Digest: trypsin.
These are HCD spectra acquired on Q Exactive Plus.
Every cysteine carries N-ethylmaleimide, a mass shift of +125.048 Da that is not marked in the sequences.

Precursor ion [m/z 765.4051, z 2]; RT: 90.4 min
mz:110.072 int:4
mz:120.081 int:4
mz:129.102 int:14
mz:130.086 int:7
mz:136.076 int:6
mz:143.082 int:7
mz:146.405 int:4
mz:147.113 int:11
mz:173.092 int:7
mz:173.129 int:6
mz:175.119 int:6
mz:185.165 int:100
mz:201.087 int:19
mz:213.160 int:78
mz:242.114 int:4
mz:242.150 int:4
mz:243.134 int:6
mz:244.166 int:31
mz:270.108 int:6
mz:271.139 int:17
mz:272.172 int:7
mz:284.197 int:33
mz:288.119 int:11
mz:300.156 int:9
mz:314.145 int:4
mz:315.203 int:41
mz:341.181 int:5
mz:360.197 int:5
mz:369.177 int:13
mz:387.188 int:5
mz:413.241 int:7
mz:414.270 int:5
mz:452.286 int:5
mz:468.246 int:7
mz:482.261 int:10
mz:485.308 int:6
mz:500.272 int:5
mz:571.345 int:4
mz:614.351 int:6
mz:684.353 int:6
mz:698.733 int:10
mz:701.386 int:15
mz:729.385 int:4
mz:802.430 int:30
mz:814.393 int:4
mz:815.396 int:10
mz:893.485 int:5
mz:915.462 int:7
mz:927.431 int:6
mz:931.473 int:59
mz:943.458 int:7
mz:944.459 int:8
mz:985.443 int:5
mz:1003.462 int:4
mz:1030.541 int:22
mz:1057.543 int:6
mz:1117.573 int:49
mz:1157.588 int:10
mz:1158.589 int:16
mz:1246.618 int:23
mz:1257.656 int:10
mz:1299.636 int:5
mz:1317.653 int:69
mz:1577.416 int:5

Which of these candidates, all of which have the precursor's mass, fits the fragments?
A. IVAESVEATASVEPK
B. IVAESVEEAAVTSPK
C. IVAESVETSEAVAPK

IVAESVETSEAVAPK, option C. Matched b and y fragment ions: 13 for A, 12 for B and 17 for C.

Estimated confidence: almost certain
Interpreted peaks: {"y1": 147.113, "y2": 244.166, "y3": 315.203, "y4": 414.270, "y5": 485.308, "y6": 614.351, "y7": 701.386, "y8": 802.430, "y9": 931.473, "y10": 1030.541, "y11": 1117.573, "y12": 1246.618, "y13": 1317.653, "b2": 213.160, "b3": 284.197, "b4": 413.241, "b5": 500.272, "y1-H2O": 129.102, "y1-NH3": 130.086, "y7-NH3": 684.353, "y13-H2O": 1299.636, "b5-H2O": 482.261, "a2": 185.165, "int. AE-CO": 173.092, "int. AE": 201.087, "int. AVA": 242.150, "int. AES-H2O": 270.108, "int. AES": 288.119, "int. VAE": 300.156, "int. VAES": 387.188}